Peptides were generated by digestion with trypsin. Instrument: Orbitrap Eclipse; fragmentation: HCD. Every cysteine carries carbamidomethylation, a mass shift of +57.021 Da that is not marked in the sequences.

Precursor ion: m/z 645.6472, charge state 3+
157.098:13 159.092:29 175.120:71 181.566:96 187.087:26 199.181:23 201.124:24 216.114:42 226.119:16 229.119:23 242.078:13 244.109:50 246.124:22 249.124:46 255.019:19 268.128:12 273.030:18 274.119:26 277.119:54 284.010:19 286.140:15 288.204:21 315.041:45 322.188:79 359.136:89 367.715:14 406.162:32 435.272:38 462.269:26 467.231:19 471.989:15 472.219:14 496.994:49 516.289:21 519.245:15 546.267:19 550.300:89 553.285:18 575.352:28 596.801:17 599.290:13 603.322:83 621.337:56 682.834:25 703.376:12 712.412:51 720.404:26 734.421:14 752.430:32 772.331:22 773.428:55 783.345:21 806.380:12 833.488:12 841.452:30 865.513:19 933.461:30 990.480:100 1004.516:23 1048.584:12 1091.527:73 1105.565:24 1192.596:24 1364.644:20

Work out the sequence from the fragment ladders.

With m/z 645.6472 and charge 3+, the precursor has a neutral mass of 1933.920 Da.

y ions: C-terminus first, starting mass water plus a proton (19.018):
y1 175.120: +156.102 = R
y2 288.204: +113.084 = L/I
y4 516.289: +228.085 = a gap that could be M + P, or N + N
y5 603.322: +87.033 = S
y(n) 773.428: +170.106 = a gap that could be A + V, or G + L/I
y(n) 933.461: +160.033 = C(+57.02)
y(n) 990.480: +57.019 = G
y(n) 1091.527: +101.047 = T
y(n) 1364.644: +273.117 = a gap that could be C(+57.02) + L/I, or S + W
Going from the last y ion to the whole peptide (MH+): 570.28 = a gap (residues unknown)

b ladder, read from the N-terminal end, beginning with a proton (1.007):
b2 244.109: +243.102 = a gap that could be D + Q, or E + N, or G + W
b3 359.136: +115.027 = D
b4 472.219: +113.083 = L/I

b 472.219 plus y 1364.644 differs from the neutral mass plus two protons by 99.07 = V

The steps fix [gap 243.102]DLV[gap 273.117]TGC[gap 170.106]S[gap 228.085]LR, where a mass stands for residues that they leave open. Leu and Ile weigh the same, so both are written L.

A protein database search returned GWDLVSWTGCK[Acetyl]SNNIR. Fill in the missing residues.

243.102 = GW (calculated 243.101)
273.117 = SW (calculated 273.111)
170.106 = K[Acetyl] (calculated 170.106)
228.085 = NN (calculated 228.086)
Whole peptide: calculated 1933.910 Da, measured 1933.920.

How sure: very strong
Annotation: 159.092: imm W, 175.120: y1, 216.114: a2, 244.109: b2, 288.204: y2, 359.136: b3, 467.231: y7^2+, 472.219: b4, 516.289: y4, 546.267: y9^2+, 553.285: b5-18, 603.322: y5, 773.428: y6, 933.461: y7, 990.480: y8, 1091.527: y9, 1364.644: y11